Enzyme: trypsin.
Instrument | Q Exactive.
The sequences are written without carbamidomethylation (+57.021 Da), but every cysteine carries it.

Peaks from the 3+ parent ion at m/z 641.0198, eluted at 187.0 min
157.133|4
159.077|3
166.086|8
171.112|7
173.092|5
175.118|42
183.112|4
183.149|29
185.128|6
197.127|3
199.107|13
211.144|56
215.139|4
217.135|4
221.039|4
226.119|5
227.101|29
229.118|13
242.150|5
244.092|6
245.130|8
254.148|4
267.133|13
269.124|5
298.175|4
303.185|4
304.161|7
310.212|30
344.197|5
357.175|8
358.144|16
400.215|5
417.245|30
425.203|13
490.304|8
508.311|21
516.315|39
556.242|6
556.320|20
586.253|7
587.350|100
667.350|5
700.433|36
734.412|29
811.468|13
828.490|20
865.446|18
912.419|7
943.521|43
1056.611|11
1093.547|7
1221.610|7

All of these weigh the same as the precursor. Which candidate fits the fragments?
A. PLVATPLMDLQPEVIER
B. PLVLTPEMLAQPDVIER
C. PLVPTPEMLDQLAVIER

C. b and y ions matched in the spectrum: 6 for A, 6 for B and 16 for C.

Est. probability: 99%
Identified fragments:
- int. LA-CO, 157.133
- int. AV, 171.112
- y1, 175.118
- a2, 183.149
- int. LA, 185.128
- int. VP, 197.127
- int. PT, 199.107
- b2, 211.144
- int. ML-CO, 217.135
- int. PE, 227.101
- int. LD, 229.118
- int. QL, 242.150
- int. DQ, 244.092
- int. ML, 245.130
- int. VPT, 298.175
- y2, 304.161
- b3, 310.212
- int. LDQ, 357.175
- int. PEM, 358.144
- y3-NH3, 400.215
- y3, 417.245
- int. PTPE, 425.203
- b5-H2O, 490.304
- b5, 508.311
- y4, 516.315
- int. PTPEM, 556.242
- int. PEMLD, 586.253
- y5, 587.350
- y6, 700.433
- b7, 734.412
- y7-NH3, 811.468
- y7, 828.490
- b8, 865.446
- y8, 943.521
- y9, 1056.611
- b10, 1093.547
- b11, 1221.610